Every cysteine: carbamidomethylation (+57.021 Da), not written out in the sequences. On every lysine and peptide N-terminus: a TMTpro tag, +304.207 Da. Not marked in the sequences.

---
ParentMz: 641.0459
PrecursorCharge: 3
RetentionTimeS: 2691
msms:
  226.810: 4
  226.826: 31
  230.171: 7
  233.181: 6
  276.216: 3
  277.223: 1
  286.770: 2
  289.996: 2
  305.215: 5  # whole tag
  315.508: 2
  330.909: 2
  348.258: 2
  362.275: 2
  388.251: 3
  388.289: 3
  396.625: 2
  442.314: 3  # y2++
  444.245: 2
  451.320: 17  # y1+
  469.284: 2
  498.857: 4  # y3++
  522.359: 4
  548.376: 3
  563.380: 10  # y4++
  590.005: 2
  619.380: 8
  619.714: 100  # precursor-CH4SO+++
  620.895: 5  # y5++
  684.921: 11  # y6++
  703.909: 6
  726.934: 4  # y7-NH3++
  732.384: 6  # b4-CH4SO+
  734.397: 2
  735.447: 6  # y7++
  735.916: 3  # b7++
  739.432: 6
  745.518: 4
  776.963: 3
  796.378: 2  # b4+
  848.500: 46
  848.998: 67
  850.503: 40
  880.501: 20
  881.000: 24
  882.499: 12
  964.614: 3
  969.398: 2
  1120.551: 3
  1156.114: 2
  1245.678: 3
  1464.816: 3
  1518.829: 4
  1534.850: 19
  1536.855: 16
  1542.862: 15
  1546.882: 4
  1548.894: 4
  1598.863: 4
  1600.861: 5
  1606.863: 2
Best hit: M(+15.99)TQDELKK
Conf.: fairly high, 90%
Mods: oxidation on M1
Formula: C65[13C]21H148N14[15N]6O25S
Theoretical neutral mass: 1920.1172 Da
Precursor error: -0.7 ppm
Explained intensity: 30%
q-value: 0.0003
Observed mass: 1920.116 Da
Order not fixed by the main ion series: none

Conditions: Protein cleavage by trypsin. The spectra were recorded on Orbitrap Fusion Lumos.